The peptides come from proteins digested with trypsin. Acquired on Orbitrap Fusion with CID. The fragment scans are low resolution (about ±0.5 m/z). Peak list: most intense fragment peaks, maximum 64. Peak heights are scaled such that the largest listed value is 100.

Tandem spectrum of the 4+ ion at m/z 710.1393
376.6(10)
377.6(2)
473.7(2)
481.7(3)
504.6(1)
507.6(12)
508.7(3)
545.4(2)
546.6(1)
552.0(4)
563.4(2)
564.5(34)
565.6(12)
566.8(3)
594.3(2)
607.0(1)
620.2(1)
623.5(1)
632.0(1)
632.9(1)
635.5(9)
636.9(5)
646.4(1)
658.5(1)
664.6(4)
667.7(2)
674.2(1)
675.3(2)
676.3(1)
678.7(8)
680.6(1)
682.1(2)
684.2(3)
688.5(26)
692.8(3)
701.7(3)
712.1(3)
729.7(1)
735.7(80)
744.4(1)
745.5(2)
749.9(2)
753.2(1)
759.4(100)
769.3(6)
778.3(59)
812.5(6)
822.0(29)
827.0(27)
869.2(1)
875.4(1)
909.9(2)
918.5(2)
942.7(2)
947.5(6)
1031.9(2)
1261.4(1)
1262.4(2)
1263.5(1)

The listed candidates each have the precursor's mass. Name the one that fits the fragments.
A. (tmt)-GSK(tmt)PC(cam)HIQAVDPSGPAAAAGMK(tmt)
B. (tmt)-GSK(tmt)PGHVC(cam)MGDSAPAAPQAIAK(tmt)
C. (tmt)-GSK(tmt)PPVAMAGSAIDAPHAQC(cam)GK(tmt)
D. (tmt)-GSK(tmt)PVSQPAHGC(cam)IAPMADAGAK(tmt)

A. Compare the matched b and y ions: 15 for A, 4 for B, 3 for C and 10 for D.

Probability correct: 99%
Annotated peaks: 564.5 y3 | 688.5 y5-H2O | 565.6 y3 isotope | 507.6 y2 | 376.6 y1 | 635.5 y4 | 769.3 b10^2+ | 947.5 b14^2+ | 508.7 y2 isotope | 684.2 b8^2+ | 377.6 y1 isotope